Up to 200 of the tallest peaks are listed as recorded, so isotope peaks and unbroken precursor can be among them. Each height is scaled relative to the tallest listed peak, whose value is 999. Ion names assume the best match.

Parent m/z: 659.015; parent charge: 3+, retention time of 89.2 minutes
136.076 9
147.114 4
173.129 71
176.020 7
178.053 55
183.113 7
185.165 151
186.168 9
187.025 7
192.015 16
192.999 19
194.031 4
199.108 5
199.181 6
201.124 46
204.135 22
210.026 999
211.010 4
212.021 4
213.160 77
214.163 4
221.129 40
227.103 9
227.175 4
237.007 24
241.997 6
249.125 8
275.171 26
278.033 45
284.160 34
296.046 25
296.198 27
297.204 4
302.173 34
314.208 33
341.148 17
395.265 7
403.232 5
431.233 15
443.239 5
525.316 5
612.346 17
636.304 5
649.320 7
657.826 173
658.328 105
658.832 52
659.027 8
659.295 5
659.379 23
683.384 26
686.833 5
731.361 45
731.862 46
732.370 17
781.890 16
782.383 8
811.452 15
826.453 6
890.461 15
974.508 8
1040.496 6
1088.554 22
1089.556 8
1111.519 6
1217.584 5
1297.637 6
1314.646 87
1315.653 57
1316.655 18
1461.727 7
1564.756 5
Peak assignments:
  136.08 imm Y
  147.11 y1
  185.17 a2
  186.17 a2 isotope
  204.14 y2
  213.16 b2
  214.16 b2 isotope
  275.17 y3
  284.16 internal TVT-H2O
  296.20 b3-H2O
  297.20 b3-H2O isotope
  302.17 internal TVT
  314.21 b3
  341.15 internal PEN
  395.27 b4-H2O
  525.32 y5
  612.35 y6
  683.38 y7
  731.36 y13(2+)
  731.86 y13(2+) isotope
  732.37 y13(2+) 2nd isotope
  781.89 y14(2+)
  974.51 y9
  1088.55 y10
  1089.56 y10 isotope
  1217.58 y11
  1314.65 y12
  1315.65 y12 isotope
  1316.66 y12 2nd isotope
  1461.73 y13
Sequence: LVTVTFPENYQASHLAGK
Probability: 0.99
Modifications: none | Explained intensity: 31% | Backbone bonds with an ion: 14 of 17 | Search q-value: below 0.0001

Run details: The protease here was trypsin. Measurements were performed with Q Exactive as the instrument.